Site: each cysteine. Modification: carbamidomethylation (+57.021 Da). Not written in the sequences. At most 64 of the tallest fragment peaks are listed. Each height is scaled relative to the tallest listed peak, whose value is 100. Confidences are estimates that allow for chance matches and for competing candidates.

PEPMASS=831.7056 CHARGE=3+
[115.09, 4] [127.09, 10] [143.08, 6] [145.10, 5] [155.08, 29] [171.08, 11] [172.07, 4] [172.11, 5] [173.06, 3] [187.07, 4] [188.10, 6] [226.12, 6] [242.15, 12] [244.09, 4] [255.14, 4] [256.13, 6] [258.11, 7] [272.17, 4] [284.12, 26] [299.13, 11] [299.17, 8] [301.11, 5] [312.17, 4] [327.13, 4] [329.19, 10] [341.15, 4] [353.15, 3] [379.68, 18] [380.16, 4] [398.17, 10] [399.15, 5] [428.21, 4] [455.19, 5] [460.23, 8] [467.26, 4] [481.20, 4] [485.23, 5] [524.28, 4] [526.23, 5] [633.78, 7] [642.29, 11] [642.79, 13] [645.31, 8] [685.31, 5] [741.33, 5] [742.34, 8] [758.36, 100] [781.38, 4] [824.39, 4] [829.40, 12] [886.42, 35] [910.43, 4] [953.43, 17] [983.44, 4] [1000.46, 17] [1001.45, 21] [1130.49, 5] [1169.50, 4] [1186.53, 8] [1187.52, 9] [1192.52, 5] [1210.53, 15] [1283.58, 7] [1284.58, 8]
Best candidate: GDAGPAGP(ox)KGEP(ox)GSPGENGAP(ox)GQMGPR (moderate)
Observed mass: 2492.095 Da
Fragment ions: 127.09 = int GP-CO, 143.08 = int GP(ox)-CO, 155.08 = int GP, 171.08 = int GP(ox), 172.07 = int NG, 173.06 = b2, 187.07 = int DA, 226.12 = int AGP, 242.15 = int P(ox)K, 244.09 = b3, 255.14 = y2-NH3, 258.11 = int P(ox)GS, 272.17 = y2, 284.12 = int PGE, 299.13 = int P(ox)GQ, 299.17 = int GP(ox)K, 301.11 = b4, 312.17 = y3-NH3, 329.19 = y3, 341.15 = int DAGP, 379.68 = y7²⁺, 380.16 = b5-H2O, 398.17 = b5, 428.21 = int P(ox)KGE, 455.19 = int PGENG, 460.23 = y4, 467.26 = int PAGP(ox)K, 524.28 = int PAGP(ox)KG, 526.23 = b7, 633.78 = y13-NH3²⁺, 642.29 = y13²⁺, 642.79 = y13²⁺ isotope, 645.31 = y6, 741.33 = y7-NH3, 758.36 = y7, 824.39 = b10, 829.40 = y8, 886.42 = y9, 953.43 = b11, 983.44 = y10-NH3, 1000.46 = y10, 1169.50 = y12-NH3, 1186.53 = y12, 1187.52 = y12 isotope, 1192.52 = b14-H2O, 1210.53 = b14, 1283.58 = y13, 1284.58 = y13 isotope

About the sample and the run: The sample analysed here came from Homo sapiens. Sample conditions: material: Dupuytren's nodule explant tissue; clinical group: Dupuytren's disease. Digestion enzyme: trypsin. Mass spectrometer used: Q Exactive.